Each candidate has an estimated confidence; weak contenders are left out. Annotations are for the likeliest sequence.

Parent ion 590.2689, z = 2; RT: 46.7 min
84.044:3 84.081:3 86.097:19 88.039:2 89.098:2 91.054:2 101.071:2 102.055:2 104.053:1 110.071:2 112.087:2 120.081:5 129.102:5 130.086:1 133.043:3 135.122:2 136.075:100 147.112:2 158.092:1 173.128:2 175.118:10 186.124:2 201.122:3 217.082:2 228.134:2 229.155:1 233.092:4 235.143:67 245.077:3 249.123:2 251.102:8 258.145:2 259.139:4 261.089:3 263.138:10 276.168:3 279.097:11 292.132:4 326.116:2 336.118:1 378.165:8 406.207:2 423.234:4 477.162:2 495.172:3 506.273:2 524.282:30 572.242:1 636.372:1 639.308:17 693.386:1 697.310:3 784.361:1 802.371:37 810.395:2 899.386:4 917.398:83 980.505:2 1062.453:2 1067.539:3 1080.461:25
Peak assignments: 136.075 is immonium Y; 917.398 is y7; 235.143 is a2; 802.371 is y6; 524.282 is y4; 1080.461 is y8; 639.308 is y5; 279.097 is int(YD); 263.138 is b2; 175.118 is y1; 378.165 is b3; 251.102 is int(YD-CO); 120.081 is immonium F; 423.234 is y3; 899.386 is y7-H2O; 259.139 is y2-NH3; 276.168 is y2; 495.172 is int(DYDT); 217.082 is int(DT); 406.207 is y3-NH3; 249.123 is int(TF); 88.039 is immonium D; 1062.453 is y8-H2O; 112.087 is immonium R-NH3; 506.273 is y4-H2O; 158.092 is y1-NH3; 784.361 is y6-H2O
Proposed sequence: VYDYDTFTR 99%
PTMs: none | Molecular formula: C54H74N12O18 | Calculated mass: 1178.5244 Da | Intensity explained: 83% | Bonds covered: 8 of 8 | From protein: Myoferlin (MYOF, Q9NZM1) | Location: 1622-1630 | Species: Homo sapiens | Residues the ladder does not order: none

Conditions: This one is from Homo sapiens. Method used for fragmentation: HCD.